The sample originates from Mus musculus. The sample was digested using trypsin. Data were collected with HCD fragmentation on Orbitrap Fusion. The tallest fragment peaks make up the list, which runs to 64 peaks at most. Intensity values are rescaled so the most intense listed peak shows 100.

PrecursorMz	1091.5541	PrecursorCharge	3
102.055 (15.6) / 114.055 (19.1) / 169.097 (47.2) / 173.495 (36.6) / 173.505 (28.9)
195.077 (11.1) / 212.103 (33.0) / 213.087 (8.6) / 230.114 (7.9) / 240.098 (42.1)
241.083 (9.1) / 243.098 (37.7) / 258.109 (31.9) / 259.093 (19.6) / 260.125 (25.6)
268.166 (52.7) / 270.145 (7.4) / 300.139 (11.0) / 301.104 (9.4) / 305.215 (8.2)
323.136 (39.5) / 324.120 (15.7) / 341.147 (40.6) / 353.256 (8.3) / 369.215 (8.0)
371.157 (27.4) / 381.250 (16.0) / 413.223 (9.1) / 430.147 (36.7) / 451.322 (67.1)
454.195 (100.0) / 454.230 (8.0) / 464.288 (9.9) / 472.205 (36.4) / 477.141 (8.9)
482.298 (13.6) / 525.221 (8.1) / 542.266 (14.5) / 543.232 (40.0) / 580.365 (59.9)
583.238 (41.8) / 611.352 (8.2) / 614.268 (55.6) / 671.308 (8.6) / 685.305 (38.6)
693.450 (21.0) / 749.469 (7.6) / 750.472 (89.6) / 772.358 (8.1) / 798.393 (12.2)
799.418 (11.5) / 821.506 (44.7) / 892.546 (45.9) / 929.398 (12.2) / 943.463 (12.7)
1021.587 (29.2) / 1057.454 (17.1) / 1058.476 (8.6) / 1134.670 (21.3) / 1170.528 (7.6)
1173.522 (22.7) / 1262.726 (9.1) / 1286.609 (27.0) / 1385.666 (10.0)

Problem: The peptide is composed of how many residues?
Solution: The peptide has 27 residues.

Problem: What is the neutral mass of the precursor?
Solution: 3271.640 Da, the result of (m/z minus 1.00728) times 3.

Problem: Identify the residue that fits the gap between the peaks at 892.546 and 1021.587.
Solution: Difference 129.041, in line with glutamate (E) (residue mass 129.043).

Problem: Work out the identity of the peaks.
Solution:
ion	m/z
y1	451.322
y2	580.365
y3	693.450
y4	750.472
y5	821.506
y6	892.546
y7	1021.587
y8	1134.670
y9	1262.726
b1	114.055
b2	243.098
b3	371.157
b4	472.205
b4-18	454.195
b5-18	583.238
PA internal	169.097
QT-18 internal	212.103
QT internal	230.114
EQ-18 internal	240.098
EE-18 internal	241.083
EQ internal	258.109
EE internal	259.093
PAV internal	268.166
TPA internal	270.145
PAM internal	300.139
PAVI internal	381.250
PAML internal	413.223
PAVIT internal	482.298
PAMLE internal	542.266
PAMLEE internal	671.308
imm. E	102.055
tag ion	305.215

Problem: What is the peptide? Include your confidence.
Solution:
  [Acetyl]-AEQTEPAVITPAMLEEEEQLEAAGLEK[TMTpro] (confidence 99%)

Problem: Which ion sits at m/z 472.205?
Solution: That's b4 at m/z 472.205, in other words the first 4 residues (AEQT), charge 1+.

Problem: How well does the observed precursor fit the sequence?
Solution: m/z calculated: 1091.5520. Resulting error: +1.9 ppm.